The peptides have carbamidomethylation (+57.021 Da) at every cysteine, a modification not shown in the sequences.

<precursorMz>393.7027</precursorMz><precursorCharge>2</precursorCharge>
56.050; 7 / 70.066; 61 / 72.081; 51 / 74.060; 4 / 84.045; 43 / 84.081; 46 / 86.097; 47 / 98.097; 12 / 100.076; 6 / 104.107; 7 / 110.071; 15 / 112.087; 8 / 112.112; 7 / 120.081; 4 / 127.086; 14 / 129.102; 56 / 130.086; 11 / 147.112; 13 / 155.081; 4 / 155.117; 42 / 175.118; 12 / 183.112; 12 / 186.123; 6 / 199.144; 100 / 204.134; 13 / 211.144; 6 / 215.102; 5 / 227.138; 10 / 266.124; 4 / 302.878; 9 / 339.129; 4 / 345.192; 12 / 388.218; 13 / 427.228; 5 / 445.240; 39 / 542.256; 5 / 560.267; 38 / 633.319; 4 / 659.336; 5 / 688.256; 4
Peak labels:
| m/z | ion |
|---|---|
| 199.144 | a2 |
| 70.066 | P immonium |
| 129.102 | y1-H2O |
| 72.081 | V immonium |
| 84.081 | K-NH3 immonium |
| 445.240 | y5 |
| 560.267 | y6 |
| 127.086 | internal-GP-CO |
| 147.112 | y1 |
| 204.134 | y2 |
| 388.218 | y4 |
| 130.086 | y1-NH3 |
| 227.138 | b2 |
| 186.123 | y2-H2O |
| 100.076 | a1 |
| 659.336 | y7 |
| 215.102 | internal-VD |
| 542.256 | y6-H2O |
| 427.228 | y5-H2O |
| 155.081 | internal-GP |
| 74.060 | T immonium |
Leading candidate: [+26.0157]-TVDGPSGK [0.85]
Calculated monoisotopic mass: 785.3919 Da
Precursor mass error: -1.4 ppm
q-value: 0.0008
Order not fixed by the main ion series: P5-S6

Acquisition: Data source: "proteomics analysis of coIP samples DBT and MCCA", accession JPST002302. The sample derives from Mus musculus. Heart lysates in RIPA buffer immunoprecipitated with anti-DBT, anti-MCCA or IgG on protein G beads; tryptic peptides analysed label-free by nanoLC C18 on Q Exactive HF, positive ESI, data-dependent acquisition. Experimental condition: genotype: wild type; treatment: IgG control pull-down. The protein sample was treated with trypsin for digestion. Fragmentation was carried out by HCD.